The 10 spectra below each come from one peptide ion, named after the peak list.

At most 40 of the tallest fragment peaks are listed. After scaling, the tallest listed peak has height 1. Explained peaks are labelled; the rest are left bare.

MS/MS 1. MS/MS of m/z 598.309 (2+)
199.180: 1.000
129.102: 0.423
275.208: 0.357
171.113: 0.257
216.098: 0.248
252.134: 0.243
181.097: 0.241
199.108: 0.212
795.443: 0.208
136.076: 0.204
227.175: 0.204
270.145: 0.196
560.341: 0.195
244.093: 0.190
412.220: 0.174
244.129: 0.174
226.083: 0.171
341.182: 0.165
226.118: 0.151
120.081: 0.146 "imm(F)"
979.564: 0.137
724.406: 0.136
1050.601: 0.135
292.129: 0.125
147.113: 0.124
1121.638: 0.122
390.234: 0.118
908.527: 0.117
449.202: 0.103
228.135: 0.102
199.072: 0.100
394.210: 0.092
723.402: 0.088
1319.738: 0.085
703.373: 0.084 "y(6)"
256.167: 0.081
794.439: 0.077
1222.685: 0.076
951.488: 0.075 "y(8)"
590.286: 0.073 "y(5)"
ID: FPTFLSAQER [high]
Share of listed intensity explained: 5%; Backbone bonds with an ion: 3 of 9; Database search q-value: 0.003; Neutral mass: 1194.603 Da; Residues the ladder does not order: F1-P2, T3-F4, S6-R10

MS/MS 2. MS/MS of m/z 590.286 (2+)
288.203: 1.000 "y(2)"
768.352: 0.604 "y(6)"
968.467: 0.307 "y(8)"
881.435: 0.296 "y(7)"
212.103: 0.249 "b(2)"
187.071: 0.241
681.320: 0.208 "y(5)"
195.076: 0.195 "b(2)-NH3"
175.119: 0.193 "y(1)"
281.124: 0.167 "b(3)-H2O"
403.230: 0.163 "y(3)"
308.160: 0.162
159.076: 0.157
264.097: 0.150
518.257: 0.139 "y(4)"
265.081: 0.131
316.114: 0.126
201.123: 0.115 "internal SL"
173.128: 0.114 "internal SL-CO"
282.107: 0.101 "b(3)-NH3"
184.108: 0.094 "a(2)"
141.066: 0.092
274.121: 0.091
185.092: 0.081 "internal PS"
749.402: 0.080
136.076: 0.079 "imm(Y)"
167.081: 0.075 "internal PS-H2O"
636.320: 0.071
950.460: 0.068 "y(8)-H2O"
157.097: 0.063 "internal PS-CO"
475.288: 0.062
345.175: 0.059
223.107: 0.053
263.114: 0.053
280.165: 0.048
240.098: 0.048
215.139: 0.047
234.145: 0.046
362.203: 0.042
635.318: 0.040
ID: NPSLSYDDLR [very high]
Share of listed intensity explained: 71%; Backbone bonds with an ion: 8 of 9; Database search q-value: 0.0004; Neutral mass: 1178.557 Da; Residues the ladder does not order: N1-P2

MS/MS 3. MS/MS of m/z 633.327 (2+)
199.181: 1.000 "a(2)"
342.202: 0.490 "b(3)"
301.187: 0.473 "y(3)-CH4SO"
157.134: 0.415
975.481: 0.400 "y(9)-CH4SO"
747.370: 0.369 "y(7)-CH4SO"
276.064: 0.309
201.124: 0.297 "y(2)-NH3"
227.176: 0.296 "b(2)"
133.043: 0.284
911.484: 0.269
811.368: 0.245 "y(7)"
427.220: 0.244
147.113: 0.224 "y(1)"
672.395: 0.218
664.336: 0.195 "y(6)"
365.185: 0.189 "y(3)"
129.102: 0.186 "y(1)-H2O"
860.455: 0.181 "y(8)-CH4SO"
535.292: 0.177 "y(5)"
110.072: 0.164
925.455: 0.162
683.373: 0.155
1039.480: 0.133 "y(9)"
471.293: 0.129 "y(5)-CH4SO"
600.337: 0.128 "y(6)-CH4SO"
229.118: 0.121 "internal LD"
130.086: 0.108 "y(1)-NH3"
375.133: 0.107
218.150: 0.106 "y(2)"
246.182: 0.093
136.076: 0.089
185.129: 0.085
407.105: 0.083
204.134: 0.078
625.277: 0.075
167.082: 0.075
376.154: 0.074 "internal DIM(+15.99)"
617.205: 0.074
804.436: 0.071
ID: LLDIM(+15.99)EGLM(+15.99)AK [very high]
Share of listed intensity explained: 64%; Backbone bonds with an ion: 8 of 10; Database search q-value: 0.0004; Neutral mass: 1264.639 Da; Residues the ladder does not order: G7-L8

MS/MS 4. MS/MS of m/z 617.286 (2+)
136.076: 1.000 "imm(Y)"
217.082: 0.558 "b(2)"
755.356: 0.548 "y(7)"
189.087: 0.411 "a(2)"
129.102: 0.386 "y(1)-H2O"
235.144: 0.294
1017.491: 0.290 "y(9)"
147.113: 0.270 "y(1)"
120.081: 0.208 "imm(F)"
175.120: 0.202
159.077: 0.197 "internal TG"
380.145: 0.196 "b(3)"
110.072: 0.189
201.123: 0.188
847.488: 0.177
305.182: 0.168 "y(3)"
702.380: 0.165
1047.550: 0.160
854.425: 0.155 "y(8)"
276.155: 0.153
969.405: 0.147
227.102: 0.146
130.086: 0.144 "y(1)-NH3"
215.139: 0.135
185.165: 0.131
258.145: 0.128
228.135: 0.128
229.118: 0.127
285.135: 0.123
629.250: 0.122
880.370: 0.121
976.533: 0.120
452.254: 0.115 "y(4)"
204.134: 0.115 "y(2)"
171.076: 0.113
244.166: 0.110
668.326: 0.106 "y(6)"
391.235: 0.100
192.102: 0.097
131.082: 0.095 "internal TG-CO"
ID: SEYVSTDFTGK [very high]
Share of listed intensity explained: 60%; Backbone bonds with an ion: 8 of 10; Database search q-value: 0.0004; Neutral mass: 1232.557 Da; Residues the ladder does not order: S1-E2, T6-D7

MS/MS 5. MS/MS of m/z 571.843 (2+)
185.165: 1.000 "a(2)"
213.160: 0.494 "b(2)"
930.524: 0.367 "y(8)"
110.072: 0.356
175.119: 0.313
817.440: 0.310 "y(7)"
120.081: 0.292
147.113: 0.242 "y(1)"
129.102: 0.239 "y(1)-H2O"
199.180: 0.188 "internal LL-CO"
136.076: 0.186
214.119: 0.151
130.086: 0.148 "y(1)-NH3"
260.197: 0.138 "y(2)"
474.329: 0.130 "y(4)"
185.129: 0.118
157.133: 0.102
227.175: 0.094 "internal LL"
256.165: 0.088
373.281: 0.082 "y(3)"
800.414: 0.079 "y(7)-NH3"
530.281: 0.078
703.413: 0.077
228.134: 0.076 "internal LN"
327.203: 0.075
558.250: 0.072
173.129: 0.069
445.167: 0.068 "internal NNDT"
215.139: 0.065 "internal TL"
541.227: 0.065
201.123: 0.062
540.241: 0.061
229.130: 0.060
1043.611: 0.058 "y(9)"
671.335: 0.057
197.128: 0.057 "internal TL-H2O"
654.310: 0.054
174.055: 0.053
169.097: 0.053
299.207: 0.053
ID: VLLNNDTLLK [very high]
Share of listed intensity explained: 61%; Backbone bonds with an ion: 7 of 9; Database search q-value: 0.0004; Neutral mass: 1141.671 Da; Residues the ladder does not order: N4-D6

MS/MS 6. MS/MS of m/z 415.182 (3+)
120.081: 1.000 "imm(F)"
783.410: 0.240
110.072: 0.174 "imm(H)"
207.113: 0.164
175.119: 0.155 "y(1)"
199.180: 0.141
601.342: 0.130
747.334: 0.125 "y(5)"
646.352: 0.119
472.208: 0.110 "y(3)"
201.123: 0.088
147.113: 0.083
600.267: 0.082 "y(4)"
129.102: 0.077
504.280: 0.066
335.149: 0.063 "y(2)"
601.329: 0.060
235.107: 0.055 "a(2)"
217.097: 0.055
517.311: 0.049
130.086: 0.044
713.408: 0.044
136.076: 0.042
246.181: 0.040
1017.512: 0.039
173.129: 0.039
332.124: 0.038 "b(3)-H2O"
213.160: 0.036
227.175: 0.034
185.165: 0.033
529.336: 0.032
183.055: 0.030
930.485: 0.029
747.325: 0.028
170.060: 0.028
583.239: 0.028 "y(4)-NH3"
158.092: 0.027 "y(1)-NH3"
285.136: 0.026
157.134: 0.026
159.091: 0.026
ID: FDSFFQHC(+57.02)R [very high]
Share of listed intensity explained: 50%; Backbone bonds with an ion: 5 of 8; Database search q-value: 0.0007; Neutral mass: 1242.524 Da; Residues the ladder does not order: F1-F4

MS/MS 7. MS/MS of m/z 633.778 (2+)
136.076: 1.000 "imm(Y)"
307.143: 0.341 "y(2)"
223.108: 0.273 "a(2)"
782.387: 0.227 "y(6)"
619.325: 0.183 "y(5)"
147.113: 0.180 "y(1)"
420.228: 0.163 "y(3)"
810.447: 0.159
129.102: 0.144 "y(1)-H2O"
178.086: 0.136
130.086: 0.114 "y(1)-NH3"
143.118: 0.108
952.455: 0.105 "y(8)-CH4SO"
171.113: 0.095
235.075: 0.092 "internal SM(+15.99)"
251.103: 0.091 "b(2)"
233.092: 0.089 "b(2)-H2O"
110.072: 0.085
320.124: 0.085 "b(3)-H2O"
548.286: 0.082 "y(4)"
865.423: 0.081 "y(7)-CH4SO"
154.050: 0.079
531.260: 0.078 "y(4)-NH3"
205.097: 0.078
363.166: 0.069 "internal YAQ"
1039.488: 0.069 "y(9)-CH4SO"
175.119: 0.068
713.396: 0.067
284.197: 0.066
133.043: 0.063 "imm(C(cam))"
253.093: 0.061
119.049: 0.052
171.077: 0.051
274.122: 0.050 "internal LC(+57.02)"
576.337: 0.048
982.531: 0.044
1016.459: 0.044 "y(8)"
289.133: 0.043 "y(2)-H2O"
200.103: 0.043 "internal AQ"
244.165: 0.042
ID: YSSM(+15.99)YAQLC(+57.02)K [very high]
Share of listed intensity explained: 75%; Backbone bonds with an ion: 7 of 9; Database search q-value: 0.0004; Neutral mass: 1265.541 Da; Residues the ladder does not order: Y1-S2, S3-M4

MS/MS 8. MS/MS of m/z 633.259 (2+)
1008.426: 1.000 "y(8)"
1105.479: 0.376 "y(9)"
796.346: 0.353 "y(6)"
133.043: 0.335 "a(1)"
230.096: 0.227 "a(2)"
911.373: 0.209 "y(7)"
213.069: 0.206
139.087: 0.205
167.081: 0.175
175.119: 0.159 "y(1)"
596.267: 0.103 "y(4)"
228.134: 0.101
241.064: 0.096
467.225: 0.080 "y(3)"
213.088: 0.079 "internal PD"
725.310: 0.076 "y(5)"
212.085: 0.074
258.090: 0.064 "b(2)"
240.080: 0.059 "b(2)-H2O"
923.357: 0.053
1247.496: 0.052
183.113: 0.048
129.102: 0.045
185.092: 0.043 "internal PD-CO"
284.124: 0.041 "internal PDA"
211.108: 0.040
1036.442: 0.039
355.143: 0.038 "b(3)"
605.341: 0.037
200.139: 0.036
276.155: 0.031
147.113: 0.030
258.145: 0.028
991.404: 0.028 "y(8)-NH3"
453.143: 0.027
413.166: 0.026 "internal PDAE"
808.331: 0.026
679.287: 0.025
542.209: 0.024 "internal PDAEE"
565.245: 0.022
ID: C(+57.02)PPDAEEYER [very high]
Share of listed intensity explained: 70%; Backbone bonds with an ion: 8 of 9; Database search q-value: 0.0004; Neutral mass: 1264.503 Da; Residues the ladder does not order: Y8-E9

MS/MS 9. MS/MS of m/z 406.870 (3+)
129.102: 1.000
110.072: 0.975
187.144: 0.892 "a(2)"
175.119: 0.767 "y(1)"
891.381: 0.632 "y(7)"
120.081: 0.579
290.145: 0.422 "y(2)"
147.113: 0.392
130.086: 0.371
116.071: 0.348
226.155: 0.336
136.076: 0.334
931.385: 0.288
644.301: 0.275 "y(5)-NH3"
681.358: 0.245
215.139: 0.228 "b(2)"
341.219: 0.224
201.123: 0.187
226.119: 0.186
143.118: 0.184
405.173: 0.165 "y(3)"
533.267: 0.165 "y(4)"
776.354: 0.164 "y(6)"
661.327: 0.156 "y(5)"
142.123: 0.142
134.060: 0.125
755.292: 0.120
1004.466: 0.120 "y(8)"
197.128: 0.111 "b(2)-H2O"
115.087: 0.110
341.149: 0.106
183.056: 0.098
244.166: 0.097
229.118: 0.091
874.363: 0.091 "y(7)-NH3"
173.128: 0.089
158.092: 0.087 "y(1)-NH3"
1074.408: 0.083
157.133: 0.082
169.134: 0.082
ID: ITLDDQKDDR [very high]
Share of listed intensity explained: 38%; Backbone bonds with an ion: 8 of 9; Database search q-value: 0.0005; Neutral mass: 1217.588 Da; Residues the ladder does not order: I1-T2

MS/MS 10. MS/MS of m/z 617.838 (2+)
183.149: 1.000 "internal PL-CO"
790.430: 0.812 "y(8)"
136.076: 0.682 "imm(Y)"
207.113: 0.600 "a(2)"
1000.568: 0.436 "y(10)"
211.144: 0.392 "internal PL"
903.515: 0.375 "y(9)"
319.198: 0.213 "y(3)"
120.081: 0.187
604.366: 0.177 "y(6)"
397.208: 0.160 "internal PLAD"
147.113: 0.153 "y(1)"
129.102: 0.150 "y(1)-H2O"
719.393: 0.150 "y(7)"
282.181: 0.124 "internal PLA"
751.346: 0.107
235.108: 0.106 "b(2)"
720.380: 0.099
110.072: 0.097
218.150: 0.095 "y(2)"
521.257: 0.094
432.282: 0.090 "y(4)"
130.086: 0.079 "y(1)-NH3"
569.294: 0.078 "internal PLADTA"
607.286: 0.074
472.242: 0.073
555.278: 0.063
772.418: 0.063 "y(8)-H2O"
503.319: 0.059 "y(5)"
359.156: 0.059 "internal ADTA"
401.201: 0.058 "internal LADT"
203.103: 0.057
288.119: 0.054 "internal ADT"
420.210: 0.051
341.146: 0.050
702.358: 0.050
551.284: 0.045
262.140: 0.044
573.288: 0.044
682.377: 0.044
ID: AYPLADTALTAK [very high]
Share of listed intensity explained: 84%; Backbone bonds with an ion: 10 of 11; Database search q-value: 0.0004; Neutral mass: 1233.661 Da; Residues the ladder does not order: A1-Y2

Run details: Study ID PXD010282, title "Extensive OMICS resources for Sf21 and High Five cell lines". Species listed for the study: Spodoptera frugiperda and Trichoplusia ni. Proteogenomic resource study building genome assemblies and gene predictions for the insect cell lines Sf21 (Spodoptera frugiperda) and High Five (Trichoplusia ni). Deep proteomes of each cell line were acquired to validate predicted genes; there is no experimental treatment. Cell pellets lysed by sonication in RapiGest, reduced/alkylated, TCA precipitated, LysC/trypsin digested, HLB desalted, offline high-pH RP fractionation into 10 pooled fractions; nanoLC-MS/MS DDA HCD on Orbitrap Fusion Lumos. The sample was digested using trypsin. Fragment peaks have been charge-reduced to 1+ wherever their charge could be determined.